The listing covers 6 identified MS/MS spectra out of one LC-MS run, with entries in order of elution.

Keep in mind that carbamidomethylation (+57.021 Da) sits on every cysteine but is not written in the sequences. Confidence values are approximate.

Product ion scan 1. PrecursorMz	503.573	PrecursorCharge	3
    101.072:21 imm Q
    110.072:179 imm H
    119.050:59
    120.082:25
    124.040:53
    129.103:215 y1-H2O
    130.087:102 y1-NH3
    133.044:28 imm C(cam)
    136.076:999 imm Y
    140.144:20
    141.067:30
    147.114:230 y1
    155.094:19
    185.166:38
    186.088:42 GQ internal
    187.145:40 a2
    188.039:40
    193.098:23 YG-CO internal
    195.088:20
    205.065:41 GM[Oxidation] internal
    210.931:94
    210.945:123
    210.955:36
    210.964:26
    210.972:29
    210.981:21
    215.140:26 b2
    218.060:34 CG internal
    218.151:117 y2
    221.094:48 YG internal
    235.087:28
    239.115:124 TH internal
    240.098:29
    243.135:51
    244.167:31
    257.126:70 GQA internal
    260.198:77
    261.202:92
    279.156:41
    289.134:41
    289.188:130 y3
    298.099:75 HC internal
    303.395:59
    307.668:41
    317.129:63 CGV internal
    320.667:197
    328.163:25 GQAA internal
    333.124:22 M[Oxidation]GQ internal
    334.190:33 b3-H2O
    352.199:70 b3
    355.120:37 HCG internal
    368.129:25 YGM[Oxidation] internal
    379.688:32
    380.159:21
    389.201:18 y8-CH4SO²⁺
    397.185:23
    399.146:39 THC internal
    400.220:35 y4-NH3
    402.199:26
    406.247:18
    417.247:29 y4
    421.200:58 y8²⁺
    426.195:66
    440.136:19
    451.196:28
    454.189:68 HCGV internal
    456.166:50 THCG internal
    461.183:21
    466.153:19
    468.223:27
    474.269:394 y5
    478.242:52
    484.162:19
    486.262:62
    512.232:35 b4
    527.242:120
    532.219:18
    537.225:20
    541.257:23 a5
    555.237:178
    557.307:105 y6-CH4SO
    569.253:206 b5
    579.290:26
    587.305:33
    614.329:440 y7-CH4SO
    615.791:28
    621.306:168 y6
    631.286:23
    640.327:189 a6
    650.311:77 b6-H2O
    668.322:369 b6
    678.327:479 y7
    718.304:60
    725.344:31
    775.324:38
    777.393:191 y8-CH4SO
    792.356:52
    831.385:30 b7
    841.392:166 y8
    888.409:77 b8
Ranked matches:
- ITHCGVYGM[Oxidation]GQAAK: 99%
Matched intensity: 72%

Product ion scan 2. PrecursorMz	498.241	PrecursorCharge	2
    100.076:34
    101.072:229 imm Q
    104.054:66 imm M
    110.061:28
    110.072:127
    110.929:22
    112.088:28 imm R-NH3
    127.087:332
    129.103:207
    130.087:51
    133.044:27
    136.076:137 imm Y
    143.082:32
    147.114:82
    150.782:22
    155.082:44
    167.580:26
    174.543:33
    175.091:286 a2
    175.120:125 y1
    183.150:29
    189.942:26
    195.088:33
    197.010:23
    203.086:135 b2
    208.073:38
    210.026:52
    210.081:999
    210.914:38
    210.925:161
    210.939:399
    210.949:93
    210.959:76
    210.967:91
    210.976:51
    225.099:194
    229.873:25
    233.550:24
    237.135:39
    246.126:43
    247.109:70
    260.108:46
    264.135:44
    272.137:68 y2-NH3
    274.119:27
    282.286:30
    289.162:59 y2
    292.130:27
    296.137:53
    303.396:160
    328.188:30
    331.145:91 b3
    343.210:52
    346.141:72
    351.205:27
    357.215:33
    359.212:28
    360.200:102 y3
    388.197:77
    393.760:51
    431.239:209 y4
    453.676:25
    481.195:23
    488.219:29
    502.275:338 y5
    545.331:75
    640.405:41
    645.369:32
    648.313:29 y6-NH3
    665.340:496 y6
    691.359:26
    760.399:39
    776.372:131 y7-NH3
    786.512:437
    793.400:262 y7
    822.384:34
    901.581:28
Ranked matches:
- AMQYAAANR: 99%
Matched intensity: 35% | Species: Drosophila melanogaster

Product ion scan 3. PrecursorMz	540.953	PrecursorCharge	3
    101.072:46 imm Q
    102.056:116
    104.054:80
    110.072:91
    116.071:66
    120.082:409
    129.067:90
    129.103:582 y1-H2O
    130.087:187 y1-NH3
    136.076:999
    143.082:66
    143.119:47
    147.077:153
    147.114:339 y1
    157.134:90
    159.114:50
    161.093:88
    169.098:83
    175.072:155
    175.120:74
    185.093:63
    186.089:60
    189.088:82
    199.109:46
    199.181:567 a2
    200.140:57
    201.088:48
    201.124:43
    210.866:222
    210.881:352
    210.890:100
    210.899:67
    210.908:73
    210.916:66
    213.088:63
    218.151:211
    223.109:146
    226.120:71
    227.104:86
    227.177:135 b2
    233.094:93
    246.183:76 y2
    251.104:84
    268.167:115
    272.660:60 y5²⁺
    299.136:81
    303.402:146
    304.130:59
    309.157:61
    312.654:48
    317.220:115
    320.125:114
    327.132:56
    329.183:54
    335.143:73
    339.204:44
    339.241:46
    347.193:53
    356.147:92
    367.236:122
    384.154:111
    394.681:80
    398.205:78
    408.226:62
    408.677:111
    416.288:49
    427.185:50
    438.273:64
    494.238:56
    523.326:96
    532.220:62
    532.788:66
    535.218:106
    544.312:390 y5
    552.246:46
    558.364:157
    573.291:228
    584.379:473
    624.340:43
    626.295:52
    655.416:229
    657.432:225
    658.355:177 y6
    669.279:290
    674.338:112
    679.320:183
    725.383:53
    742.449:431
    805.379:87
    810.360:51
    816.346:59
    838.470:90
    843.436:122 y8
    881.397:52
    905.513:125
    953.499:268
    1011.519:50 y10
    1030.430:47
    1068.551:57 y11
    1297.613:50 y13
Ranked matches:
- IIPDNGPAGQNPSNVK: 99%
Matched intensity: 22% | Species: Drosophila melanogaster
Further peaks fit a co-eluting peptide: KDITNLSYK (2+), giving y5 at 624.340, y6 at 725.383, y7 at 838.470, y8 at 953.499

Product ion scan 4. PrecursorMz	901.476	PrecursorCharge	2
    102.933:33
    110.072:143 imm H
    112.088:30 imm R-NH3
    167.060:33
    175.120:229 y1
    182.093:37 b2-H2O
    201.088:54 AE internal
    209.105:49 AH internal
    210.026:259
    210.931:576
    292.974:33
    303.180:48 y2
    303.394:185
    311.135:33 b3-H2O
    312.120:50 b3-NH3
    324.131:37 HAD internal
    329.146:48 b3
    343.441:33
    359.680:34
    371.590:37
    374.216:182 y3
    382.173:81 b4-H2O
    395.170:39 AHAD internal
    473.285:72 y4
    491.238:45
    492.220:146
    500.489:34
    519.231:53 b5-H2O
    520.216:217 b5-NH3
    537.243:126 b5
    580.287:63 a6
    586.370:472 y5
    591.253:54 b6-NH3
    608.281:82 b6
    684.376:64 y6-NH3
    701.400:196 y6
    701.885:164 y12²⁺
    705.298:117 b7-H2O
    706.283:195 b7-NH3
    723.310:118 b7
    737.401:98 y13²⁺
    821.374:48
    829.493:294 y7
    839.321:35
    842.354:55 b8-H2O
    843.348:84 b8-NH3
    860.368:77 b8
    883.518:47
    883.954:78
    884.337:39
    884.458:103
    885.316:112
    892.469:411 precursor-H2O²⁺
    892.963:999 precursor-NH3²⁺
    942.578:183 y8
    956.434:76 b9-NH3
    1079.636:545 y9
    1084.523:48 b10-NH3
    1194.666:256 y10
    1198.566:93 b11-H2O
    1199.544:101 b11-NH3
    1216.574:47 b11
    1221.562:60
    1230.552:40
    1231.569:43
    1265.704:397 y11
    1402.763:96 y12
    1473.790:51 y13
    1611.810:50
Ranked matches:
- QAEAHADHIKDIVAQR: 99%
Matched intensity: 77% | Species: Drosophila melanogaster

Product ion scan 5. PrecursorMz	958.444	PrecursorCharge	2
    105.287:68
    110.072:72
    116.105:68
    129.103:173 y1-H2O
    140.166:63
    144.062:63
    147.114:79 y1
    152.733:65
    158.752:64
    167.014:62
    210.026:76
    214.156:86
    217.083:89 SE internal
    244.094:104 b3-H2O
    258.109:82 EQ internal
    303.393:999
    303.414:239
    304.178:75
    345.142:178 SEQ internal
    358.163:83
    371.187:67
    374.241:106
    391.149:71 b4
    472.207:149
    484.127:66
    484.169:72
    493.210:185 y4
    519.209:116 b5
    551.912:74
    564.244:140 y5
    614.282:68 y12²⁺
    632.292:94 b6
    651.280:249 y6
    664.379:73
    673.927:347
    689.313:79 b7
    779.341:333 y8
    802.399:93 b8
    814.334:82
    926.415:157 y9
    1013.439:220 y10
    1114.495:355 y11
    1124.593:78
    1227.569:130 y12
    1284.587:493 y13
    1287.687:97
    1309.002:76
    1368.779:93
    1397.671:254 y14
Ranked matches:
- SSSEQIGLTSFGASAGCEK: 99%
Matched intensity: 52% | Species: Drosophila melanogaster

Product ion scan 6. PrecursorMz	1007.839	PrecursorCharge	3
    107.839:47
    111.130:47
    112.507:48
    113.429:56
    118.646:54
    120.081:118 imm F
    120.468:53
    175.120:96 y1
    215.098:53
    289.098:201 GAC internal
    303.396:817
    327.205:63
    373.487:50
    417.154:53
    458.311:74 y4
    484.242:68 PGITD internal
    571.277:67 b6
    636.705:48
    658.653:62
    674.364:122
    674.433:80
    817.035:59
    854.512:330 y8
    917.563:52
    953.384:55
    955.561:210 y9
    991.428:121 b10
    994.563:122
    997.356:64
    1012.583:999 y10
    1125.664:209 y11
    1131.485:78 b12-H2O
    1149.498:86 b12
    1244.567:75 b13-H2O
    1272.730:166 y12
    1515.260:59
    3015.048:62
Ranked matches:
- SPGITDSMAMGTIAGACGAFIGTPAEVALVR: 90%
Matched intensity: 58% | Species: Drosophila melanogaster

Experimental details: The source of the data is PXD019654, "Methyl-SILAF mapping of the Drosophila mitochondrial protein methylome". The sample under study is from Drosophila melanogaster. The enzyme used for digestion was trypsin. The data were collected using HCD fragmentation.